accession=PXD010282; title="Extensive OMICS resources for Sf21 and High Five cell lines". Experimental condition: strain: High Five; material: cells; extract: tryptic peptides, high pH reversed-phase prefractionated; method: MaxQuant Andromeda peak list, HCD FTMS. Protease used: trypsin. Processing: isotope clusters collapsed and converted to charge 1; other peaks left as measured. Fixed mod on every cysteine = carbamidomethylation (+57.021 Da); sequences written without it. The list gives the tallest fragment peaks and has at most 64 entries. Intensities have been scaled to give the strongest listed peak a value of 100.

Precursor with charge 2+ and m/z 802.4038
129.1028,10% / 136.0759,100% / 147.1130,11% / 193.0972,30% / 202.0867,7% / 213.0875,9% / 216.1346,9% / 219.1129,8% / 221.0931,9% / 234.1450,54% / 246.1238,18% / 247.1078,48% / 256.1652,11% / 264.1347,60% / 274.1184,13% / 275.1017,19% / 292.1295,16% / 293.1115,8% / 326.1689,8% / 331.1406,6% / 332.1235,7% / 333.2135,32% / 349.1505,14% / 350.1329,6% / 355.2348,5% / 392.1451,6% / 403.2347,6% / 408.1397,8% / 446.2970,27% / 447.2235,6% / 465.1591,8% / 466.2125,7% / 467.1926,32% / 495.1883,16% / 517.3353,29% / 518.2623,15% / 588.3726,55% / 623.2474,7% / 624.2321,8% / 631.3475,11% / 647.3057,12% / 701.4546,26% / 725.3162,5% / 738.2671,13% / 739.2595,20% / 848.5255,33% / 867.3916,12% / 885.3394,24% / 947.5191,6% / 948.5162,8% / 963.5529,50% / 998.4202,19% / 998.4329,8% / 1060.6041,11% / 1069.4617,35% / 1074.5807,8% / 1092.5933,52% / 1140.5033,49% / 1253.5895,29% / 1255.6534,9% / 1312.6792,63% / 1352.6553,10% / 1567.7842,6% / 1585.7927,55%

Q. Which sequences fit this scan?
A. QYGYEDFIAALVSK (prob. 99%)

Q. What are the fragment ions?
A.
136.0759  imm. Y
1312.6792  y12
264.1347  a2
588.3726  y6
234.1450  y2
1092.5933  y10
963.5529  y9
1140.5033  b10-H2O
1069.4617  b9-H2O
848.5255  y8
333.2135  y3
193.0972  int(YG-CO)
1253.5895  b11-H2O
517.3353  y5
446.2970  y4
701.4546  y7
885.3394  b7-H2O
739.2595  b6-NH3
998.4202  b8-H2O
275.1017  b2-NH3
292.1295  b2
495.1883  b4-NH3
349.1505  b3
274.1184  b2-H2O
738.2671  b6-H2O
256.1652  int(IAA)
147.1130  y1
1352.6553  b12-H2O
129.1028  y1-H2O
221.0931  int(YG)
1255.6534  y11
216.1346  y2-H2O
624.2321  b5-NH3
293.1115  int(YE)
408.1397  int(YED)
1074.5807  y10-H2O
465.1591  int(GYED)
332.1235  b3-NH3
623.2474  b5-H2O
447.2235  int(DFIA)
403.2347  int(FIAA)
331.1406  b3-H2O
392.1451  int(EDF)
350.1329  int(GYE)
355.2348  int(AALV)

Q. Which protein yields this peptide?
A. T-complex protein 1 subunit theta (LOC113498305, A0A7E5W0E1, Trichoplusia ni), residues 172 to 185.